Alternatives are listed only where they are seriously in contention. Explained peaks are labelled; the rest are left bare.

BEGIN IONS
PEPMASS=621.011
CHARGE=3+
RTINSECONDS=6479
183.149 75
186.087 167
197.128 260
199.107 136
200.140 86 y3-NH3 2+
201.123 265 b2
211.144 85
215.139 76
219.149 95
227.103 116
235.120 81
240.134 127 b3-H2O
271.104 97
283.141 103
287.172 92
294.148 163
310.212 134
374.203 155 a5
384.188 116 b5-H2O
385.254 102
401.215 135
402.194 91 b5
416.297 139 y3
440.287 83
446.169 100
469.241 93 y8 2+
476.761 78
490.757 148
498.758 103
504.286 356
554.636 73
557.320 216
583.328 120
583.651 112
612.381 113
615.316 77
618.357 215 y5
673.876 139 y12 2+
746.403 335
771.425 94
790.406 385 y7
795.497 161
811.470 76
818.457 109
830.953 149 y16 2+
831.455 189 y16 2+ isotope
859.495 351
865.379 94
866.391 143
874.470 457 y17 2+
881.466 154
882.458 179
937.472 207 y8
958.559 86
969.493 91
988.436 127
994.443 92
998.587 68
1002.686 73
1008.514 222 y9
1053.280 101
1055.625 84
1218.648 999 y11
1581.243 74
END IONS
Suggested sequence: ISGSGLKPIAFGDSDKLR
Match confidence: 99%
Molecular formula: C82H137N23O26 | Monoisotopic mass: 1860.0105 Da | Intensity explained: 40% | Protein match: Serine protease (CT1447, Q8KCH4) | Residues: 180-197 | Protein's organism: Chlorobaculum tepidum | Observed mass: 1860.011 Da
Another precursor seems to contribute: ANPVLLEPIM[Oxidation]K, charge 2, m/z 620.85; its peaks: b2 at 186.087; b3 at 283.141; y2 at 294.148; y4 at 504.286; y7 at 859.495; y8 at 958.559

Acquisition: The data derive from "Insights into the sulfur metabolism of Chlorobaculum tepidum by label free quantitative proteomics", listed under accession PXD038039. The sample was taken from Chlorobaculum tepidum TLS. Sample details: material: whole cell lysate; time: 40 hours post incubation. Proteolysis: trypsin. Ions fragmented via HCD.